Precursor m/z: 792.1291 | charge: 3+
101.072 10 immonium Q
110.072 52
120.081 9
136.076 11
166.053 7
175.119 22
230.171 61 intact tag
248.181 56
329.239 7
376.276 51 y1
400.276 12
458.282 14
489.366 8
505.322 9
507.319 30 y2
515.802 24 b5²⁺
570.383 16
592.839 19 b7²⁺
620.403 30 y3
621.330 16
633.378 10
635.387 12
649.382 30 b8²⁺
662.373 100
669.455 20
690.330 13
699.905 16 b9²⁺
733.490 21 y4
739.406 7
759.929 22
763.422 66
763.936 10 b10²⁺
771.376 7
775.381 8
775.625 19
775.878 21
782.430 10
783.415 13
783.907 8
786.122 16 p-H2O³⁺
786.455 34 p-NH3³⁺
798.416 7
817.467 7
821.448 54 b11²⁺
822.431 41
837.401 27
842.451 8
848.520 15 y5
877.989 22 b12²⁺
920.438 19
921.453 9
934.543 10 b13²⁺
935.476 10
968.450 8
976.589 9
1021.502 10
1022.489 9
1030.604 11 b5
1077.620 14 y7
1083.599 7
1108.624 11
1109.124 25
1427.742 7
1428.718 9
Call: (+229.16)-AEK(+229.16)ENPGLTQDIIMK(+229.16) (0.99)
Mods: a TMT 6/10/11-plex tag on the N-terminus, a TMT 6/10/11-plex tag on K3 and a TMT 6/10/11-plex tag on K15
Molecular formula: C96[13C]12H183N22[15N]3O31S
Monoisotopic mass: 2373.3546 Da
Share of listed intensity explained: 38%
Bonds covered: 9 of 14
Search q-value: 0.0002
Precursor neutral mass: 2373.365 Da
Residues whose order the peaks leave open: A1-N5, P6-G7

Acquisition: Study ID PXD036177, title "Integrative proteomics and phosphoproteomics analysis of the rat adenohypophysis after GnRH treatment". Sample species: Rattus norvegicus. Conditions of this sample: material: adenohypophysis; multiplexed conditions: negative control and GnRH (gonadorelin) treated. Cleaved with trypsin. Data were collected with HCD fragmentation on Q Exactive HF.